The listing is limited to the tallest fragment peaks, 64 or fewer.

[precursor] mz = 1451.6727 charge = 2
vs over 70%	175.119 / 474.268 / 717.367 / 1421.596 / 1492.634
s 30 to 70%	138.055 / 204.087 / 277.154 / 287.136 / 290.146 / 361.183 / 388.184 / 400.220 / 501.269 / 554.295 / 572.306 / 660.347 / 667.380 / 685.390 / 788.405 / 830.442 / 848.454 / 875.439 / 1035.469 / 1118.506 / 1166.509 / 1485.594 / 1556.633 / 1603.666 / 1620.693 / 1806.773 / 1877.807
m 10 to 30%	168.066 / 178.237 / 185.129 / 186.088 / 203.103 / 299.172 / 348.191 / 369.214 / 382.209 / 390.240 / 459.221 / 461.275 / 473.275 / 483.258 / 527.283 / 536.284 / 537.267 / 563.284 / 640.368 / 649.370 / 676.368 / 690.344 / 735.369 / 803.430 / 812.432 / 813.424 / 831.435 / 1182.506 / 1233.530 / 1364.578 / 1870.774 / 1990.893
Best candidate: LATTGQLYLAWQAGM[Oxidation]DMC[Carbamidomethyl]SAGWLADR [80%]; else LATTGQLYLAWQAGMDM[Oxidation]C[Carbamidomethyl]SAGWLADR [20%]
From protein: Aggrecan core protein (ACAN, P16112)
Residues: 280-305
Precursor neutral mass: 2901.331 Da
Ion assignments, assuming the first:
- y1, 175.119
- y6, 717.367
- y13-CH4SO, 1421.596
- y14-CH4SO, 1492.634
- y4, 474.268
- internal TGQ, 287.136
- y3, 361.183
- b6, 572.306
- y16-CH4SO, 1806.773
- b6-H2O, 554.295
- y8, 875.439
- y7, 788.405
- b8-H2O, 830.442
- b7, 685.390
- y17-CH4SO, 1877.807
- internal LY, 277.154
- y14, 1556.633
- internal TGQL, 400.220
- y15-CH4SO, 1620.693
- y10, 1166.509
- b7-H2O, 667.380
- b8, 848.454
- y9, 1035.469
- y13, 1485.594
- y2, 290.146
- internal TTGQ, 388.184
- y5, 660.347
- internal LYLA, 461.275
- internal GQL, 299.172
- internal LYL, 390.240
- y18-CH4SO, 1990.893
- internal GQ, 186.088
- internal YLA, 348.191
- b4-H2O, 369.214
- y16, 1870.774
- y12-CH4SO, 1364.578
- internal TT, 203.103
- b2, 185.129

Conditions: The biological material was derived from Homo sapiens. Sample details: material: nucleus pulposus; treatment: ex vivo explant culture with heavy arginine and lysine in hypoxia (1% oxygen); time: 7 days; medium: arginine- and lysine-free alpha-MEM with 10% dialysed FBS, Arg6 and Lys4. The proteins underwent trypsin digestion. Instrument: Orbitrap Fusion Lumos (fragmentation by HCD).